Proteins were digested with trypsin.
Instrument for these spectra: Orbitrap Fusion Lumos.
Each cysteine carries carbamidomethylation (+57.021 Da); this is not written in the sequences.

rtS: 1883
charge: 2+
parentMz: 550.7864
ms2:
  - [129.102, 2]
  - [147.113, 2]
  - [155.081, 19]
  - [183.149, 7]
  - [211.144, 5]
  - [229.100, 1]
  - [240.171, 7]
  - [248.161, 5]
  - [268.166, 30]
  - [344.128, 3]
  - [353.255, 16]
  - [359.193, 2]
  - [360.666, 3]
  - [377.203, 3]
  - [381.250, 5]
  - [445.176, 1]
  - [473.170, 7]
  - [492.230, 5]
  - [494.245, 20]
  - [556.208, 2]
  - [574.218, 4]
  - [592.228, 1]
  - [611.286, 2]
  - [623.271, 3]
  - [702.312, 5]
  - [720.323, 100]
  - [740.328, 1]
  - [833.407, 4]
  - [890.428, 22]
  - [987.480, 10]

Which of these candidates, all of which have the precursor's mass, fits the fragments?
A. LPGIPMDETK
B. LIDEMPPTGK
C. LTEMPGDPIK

LPGIPMDETK, labeled A. For the b and y ions, the match counts are 14 for A, 3 for B and 3 for C.

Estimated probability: 99%
Fragment ions:
  129.102 y_1-H2O
  147.113 y_1
  155.081 internal PG
  183.149 a_2
  211.144 b_2
  229.100 internal PM
  240.171 a_3
  248.161 y_2
  268.166 b_3
  344.128 internal PMD
  353.255 a_4
  359.193 y_3-H2O
  360.666 y_6++
  377.203 y_3
  381.250 b_4
  473.170 internal PMDE
  492.230 y_4
  494.245 y_9++
  574.218 internal PMDET
  611.286 internal PGIPMD
  623.271 y_5
  702.312 y_6-H2O
  720.323 y_6
  833.407 y_7
  890.428 y_8
  987.480 y_9